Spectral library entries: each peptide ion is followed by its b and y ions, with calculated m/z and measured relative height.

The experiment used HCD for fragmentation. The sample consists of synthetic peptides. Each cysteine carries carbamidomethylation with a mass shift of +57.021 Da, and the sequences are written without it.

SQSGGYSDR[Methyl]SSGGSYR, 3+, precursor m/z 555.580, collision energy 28
216.098	13	b2
303.130	2	b3
442.223	4	y8^2+
499.736	1	y9^2+
543.252	6	y10^2+
624.784	3	y11^2+
653.295	6	y12^2+
681.805	26	y13^2+
725.321	100	y14^2+

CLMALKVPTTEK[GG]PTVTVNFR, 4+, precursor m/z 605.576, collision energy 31
175.119	7	y1
274.122	51	b2
318.677	2	y5^2+
322.187	4	y2
359.193	1	b6^2+
405.162	25	b3
408.727	6	b7^2+
436.230	24	y3
467.261	27	y8^2+
476.200	17	b4
535.299	31	y4
562.297	5	b14^3+
568.309	4	y14^3+
588.330	14	y9^2+
589.284	16	b5
636.346	100	y5
703.375	8	y11^2+
716.061	8	y18^3+
717.379	9	b6
735.415	35	y6
743.891	3	b12^2+
753.899	5	y12^2+
802.426	42	y13^2+
816.447	23	b7
836.462	15	y7
842.942	4	b14^2+
851.960	8	y14^2+
916.007	5	y15^2+
933.515	85	y8
1175.653	4	y9